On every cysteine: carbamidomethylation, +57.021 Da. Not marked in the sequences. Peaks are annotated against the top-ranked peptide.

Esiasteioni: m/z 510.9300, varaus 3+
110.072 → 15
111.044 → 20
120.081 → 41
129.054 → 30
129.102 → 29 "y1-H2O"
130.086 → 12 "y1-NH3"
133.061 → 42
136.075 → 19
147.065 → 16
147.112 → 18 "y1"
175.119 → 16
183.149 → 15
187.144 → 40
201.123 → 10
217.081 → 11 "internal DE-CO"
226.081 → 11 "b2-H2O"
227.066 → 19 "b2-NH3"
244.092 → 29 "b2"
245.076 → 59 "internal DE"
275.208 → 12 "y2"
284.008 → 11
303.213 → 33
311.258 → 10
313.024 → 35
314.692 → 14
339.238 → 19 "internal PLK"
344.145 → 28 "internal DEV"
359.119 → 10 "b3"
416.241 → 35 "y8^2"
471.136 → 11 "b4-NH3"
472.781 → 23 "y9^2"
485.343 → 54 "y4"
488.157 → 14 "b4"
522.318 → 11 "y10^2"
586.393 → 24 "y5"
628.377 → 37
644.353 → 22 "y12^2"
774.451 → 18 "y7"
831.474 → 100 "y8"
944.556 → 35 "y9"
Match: DQDEVLGGMTPLKK [99%]
Modified residues: none
Protein: N-acetylglucosamine-6-sulfatase (GNS, P15586)
Protein positions: 56-69
Taxon: Homo sapiens
Neutral mass: 1529.768 Da
Stretches of unproven order: D1-Q2, G8-M9, P11-L12

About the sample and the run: The sample derives from Homo sapiens. Fragmentation used: HCD.